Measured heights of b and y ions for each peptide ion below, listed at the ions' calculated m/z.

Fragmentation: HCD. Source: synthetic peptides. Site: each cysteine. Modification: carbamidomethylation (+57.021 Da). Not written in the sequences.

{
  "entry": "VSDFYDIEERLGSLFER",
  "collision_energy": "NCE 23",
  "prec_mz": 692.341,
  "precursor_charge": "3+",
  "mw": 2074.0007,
  "mz": [944.957, 988.473, 813.910, 732.378, 887.444, 187.108, 302.135, 618.323, 674.865, 449.203, 708.367, 553.801, 612.266, 627.786, 684.328, 727.293, 175.119, 489.280, 712.838],
  "int": [100, 75, 66, 41, 31, 31, 15, 13, 12, 10, 8, 7, 6, 5, 4, 2, 2, 2, 2],
  "annotation": ["y15(2+)", "y16(2+)", "y13(2+)", "y12(2+)", "y14(2+)", "b2", "b3", "y10(2+)", "y11(2+)", "b4", "y6", "y9(2+)", "b5", "b10(2+)", "b11(2+)", "b6", "y1", "y8(2+)", "b12(2+)"]
}

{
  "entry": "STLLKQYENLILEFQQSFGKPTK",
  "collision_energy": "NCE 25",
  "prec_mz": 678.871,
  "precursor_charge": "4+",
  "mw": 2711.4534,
  "mz": [705.375, 761.917, 648.833, 595.824, 842.132, 539.282, 875.480, 584.311, 189.087, 804.437, 1077.557, 818.459, 766.742, 1190.642, 345.213, 963.515, 302.171, 415.255, 508.280, 470.586, 652.366, 834.472, 671.409, 764.430, 482.261, 530.330, 892.489, 940.002, 677.398, 510.777, 1021.533, 1085.563, 543.350, 545.975, 1167.616, 708.909, 1303.726, 583.989, 473.308, 147.113, 1020.547, 1296.658, 875.814, 446.748, 773.430, 417.740, 681.358, 248.160, 1409.742, 339.203, 336.208, 382.719, 1149.610, 846.964, 627.004, 790.090],
  "int": [100, 57, 25, 22, 22, 19, 14, 14, 11, 11, 10, 9, 9, 8, 6, 4, 4, 4, 4, 4, 3, 3, 3, 3, 2, 2, 2, 2, 2, 2, 1, 1, 1, 1, 1, 1, 1, 1, 1, 1, 1, 1, 1, 1, 1, 1, 1, 1, 1, 1, 1, 1, 1, 1, 1, 1],
  "annotation": ["y12(2+)", "y13(2+)", "y11(2+)", "b10(2+)", "y21(3+)", "b9(2+)", "y15(2+)", "y10(2+)", "b2", "y20(3+)", "b9", "y14(2+)", "y19(3+)", "b10", "y3", "b8", "b3", "b4", "y13(3+)", "y12(3+)", "b11(2+)", "b7", "b6", "y7", "b8(2+)", "y5", "y8", "y16(2+)", "y6", "y9(2+)", "y17(2+)", "y18(2+)", "b5", "y14(3+)", "y10", "b12(2+)", "b11", "y15(3+)", "y4", "y1", "y9", "y11", "y22(3+)", "y8(2+)", "b13(2+)", "b7(2+)", "y17(3+)", "y2", "y12", "y6(2+)", "b6(2+)", "y7(2+)", "y19(2+)", "b14(2+)", "y16(3+)", "b20(3+)"]
}

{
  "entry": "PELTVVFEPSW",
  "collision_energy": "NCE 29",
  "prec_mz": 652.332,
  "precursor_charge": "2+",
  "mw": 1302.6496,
  "mz": [389.182, 292.129, 340.187, 205.097, 540.303, 915.482, 441.234, 227.103, 639.371],
  "int": [100, 48, 45, 27, 26, 24, 20, 12, 12],
  "annotation": ["y3", "y2", "b3", "y1", "b5", "b8", "b4", "b2", "b6"]
}

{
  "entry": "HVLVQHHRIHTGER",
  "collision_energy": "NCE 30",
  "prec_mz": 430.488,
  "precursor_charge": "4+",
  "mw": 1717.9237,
  "mz": [503.270, 426.235, 571.800, 237.135, 494.939, 685.363, 635.829, 175.119, 504.286, 381.536, 434.741, 350.219, 527.962, 361.183, 419.907, 577.346, 462.231, 335.849, 449.287, 714.405, 741.905, 629.357, 712.374],
  "int": [100, 81, 70, 48, 45, 38, 36, 29, 24, 22, 20, 19, 18, 17, 16, 15, 14, 14, 12, 9, 8, 8, 7],
  "annotation": ["y8(2+)", "b7(2+)", "y9(2+)", "b2", "y12(3+)", "y11(2+)", "y10(2+)", "y1", "b8(2+)", "y9(3+)", "y7(2+)", "b3", "y13(3+)", "y3", "b10(3+)", "b5", "y4", "y8(3+)", "b4", "b6", "y12(2+)", "b10(2+)", "y6"]
}

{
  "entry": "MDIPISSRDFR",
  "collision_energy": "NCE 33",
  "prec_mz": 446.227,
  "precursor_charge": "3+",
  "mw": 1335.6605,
  "mz": [322.187, 489.262, 247.075, 545.804, 603.317, 657.328, 175.119, 440.735, 384.193, 767.379, 360.159, 977.516, 437.214, 880.464, 340.677, 680.347, 297.161],
  "int": [100, 93, 33, 29, 28, 11, 9, 8, 5, 3, 2, 2, 2, 1, 1, 1, 1],
  "annotation": ["y2", "y8(2+)", "b2", "y9(2+)", "y10(2+)", "b6", "y1", "y7(2+)", "y6(2+)", "y6", "b3", "y8", "y3", "y7", "y5(2+)", "y5", "y4(2+)"]
}

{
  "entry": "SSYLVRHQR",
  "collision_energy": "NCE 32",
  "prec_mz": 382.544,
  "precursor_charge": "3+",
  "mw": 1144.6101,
  "mz": [175.119, 486.280, 404.749, 529.796, 348.207, 440.236, 175.071, 303.178, 298.672, 422.227, 220.622, 451.219],
  "int": [100, 84, 58, 46, 26, 24, 14, 10, 5, 4, 2, 2],
  "annotation": ["y1", "y7(2+)", "y6(2+)", "y8(2+)", "y5(2+)", "y3", "b2", "y2", "y4(2+)", "b7(2+)", "y3(2+)", "b4"]
}

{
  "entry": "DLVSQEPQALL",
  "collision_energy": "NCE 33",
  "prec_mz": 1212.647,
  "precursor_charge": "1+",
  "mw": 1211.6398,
  "mz": [541.334, 229.118, 672.320, 328.187, 968.468, 415.219, 543.277, 444.282, 245.186, 897.431, 1081.552, 316.223, 132.102, 769.373],
  "int": [100, 27, 24, 23, 7, 6, 5, 5, 2, 2, 2, 1, 1, 1],
  "annotation": ["y5", "b2", "b6", "b3", "b9", "b4", "b5", "y4", "y2", "b8", "b10", "y3", "y1", "b7"]
}

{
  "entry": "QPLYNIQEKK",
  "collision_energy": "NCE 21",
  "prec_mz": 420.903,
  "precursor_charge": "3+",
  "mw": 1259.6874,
  "mz": [461.753, 518.295, 380.222, 532.309, 275.208, 323.200, 759.436, 557.798, 645.393, 566.822, 404.250, 138.108, 147.113, 266.658, 616.309, 922.499, 202.629, 226.119],
  "int": [100, 89, 34, 18, 10, 10, 7, 7, 7, 6, 6, 6, 5, 3, 2, 1, 1, 1],
  "annotation": ["y7(2+)", "y8(2+)", "y6(2+)", "y4", "y2", "y5(2+)", "y6", "b9(2+)", "y5", "y9(2+)", "y3", "y2(2+)", "y1", "y4(2+)", "b5", "y7", "y3(2+)", "b2"]
}

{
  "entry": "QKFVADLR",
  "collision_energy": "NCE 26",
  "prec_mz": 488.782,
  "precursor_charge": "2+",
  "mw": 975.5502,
  "mz": [288.203, 720.404, 474.267, 573.336, 403.230, 404.229, 574.335, 689.362, 175.119, 424.753, 257.161, 848.499, 360.706, 503.298],
  "int": [100, 77, 35, 30, 10, 8, 8, 6, 5, 4, 2, 2, 1, 1],
  "annotation": ["y2", "y6", "y4", "y5", "y3", "b3", "b5", "b6", "y1", "y7(2+)", "b2", "y7", "y6(2+)", "b4"]
}

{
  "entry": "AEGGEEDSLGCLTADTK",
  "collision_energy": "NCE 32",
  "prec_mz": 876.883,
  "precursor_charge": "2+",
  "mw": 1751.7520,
  "mz": [865.408, 535.272, 248.160, 1065.525, 1180.551, 978.492, 434.225, 201.087, 1309.594, 363.187, 648.356, 808.387, 1552.680, 258.108, 147.113, 315.130, 444.173, 573.215, 1438.637, 1495.658, 775.274, 888.358],
  "int": [100, 45, 42, 40, 33, 30, 30, 28, 24, 23, 23, 19, 13, 10, 8, 8, 6, 6, 5, 4, 3, 3],
  "annotation": ["y8", "y5", "y2", "y10", "y11", "y9", "y4", "b2", "y12", "y3", "y6", "y7", "y15", "b3", "y1", "b4", "b5", "b6", "y13", "y14", "b8", "b9"]
}

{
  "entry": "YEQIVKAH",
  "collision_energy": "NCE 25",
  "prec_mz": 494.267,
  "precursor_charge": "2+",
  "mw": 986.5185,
  "mz": [293.113, 695.420, 454.277, 348.214, 567.361, 421.172, 156.077, 412.735, 355.209, 227.114, 534.256, 832.456, 824.462, 633.324, 761.419, 284.184],
  "int": [100, 81, 73, 71, 68, 65, 46, 40, 35, 19, 18, 17, 13, 9, 1, 1],
  "annotation": ["b2", "y6", "y4", "y6(2+)", "y5", "b3", "y1", "y7(2+)", "y3", "y2", "b4", "b7", "y7", "b5", "b6", "y5(2+)"]
}

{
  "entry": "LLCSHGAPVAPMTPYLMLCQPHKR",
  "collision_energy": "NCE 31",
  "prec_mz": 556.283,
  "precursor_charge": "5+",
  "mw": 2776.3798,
  "mz": [721.873, 591.815, 481.585, 673.347, 535.273, 1006.514, 503.761, 552.287, 739.356, 175.119, 227.175, 537.326, 1069.539, 469.753, 418.708, 825.415, 611.297, 938.499, 468.242, 665.384, 680.351, 886.444, 716.857, 413.211, 303.214, 269.166, 370.181],
  "int": [100, 52, 48, 45, 41, 39, 38, 35, 30, 29, 26, 24, 17, 16, 16, 16, 16, 15, 14, 14, 11, 10, 8, 8, 6, 5, 5],
  "annotation": ["y11(2+)", "y9(2+)", "y11(3+)", "y10(2+)", "y8(2+)", "b10", "b10(2+)", "b11(2+)", "b7", "y1", "b2", "y4", "y8", "y7(2+)", "b8(2+)", "y6", "b5", "y7", "b9(2+)", "y5", "y17(3+)", "y14(2+)", "b14(2+)", "y6(2+)", "y2", "y4(2+)", "b7(2+)"]
}

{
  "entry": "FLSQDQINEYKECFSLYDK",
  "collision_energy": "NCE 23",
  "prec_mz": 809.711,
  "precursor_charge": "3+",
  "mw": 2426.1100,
  "mz": [1083.986, 261.160, 976.441, 798.356, 1040.470, 918.927, 1141.010, 854.898, 1140.528, 348.192, 676.813, 591.277, 1061.461, 932.418, 832.420, 741.334, 625.319, 476.250, 425.203, 595.282, 772.388, 262.140, 147.113, 719.336, 748.357, 1189.556, 828.372, 946.463, 538.287],
  "int": [100, 32, 17, 11, 9, 7, 6, 5, 5, 4, 4, 2, 2, 2, 2, 2, 2, 2, 1, 1, 1, 1, 1, 1, 1, 1, 1, 1, 1],
  "annotation": ["y17(2+)", "b2", "y15(2+)", "y12(2+)", "y16(2+)", "y14(2+)", "b18(2+)", "y13(2+)", "y18(2+)", "b3", "y10(2+)", "b5", "y8", "y7", "b7", "y11(2+)", "y5", "b4", "y3", "y9(2+)", "y6", "y2", "y1", "b6", "b12(2+)", "y9", "b13(2+)", "b8", "y4"]
}

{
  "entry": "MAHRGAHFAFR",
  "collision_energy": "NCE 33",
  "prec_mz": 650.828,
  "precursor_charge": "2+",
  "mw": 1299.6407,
  "mz": [175.119, 805.410, 490.238, 454.719, 381.185, 1126.536, 563.772, 761.362, 496.245, 979.468, 322.187, 677.352, 340.144, 624.303, 540.293, 277.137],
  "int": [100, 51, 49, 28, 25, 24, 19, 19, 18, 15, 14, 13, 13, 11, 10, 8],
  "annotation": ["y1", "y7", "b9(2+)", "b8(2+)", "b7(2+)", "b10", "b10(2+)", "b7", "b4", "b9", "y2", "y5", "b3", "b6", "y4", "b5(2+)"]
}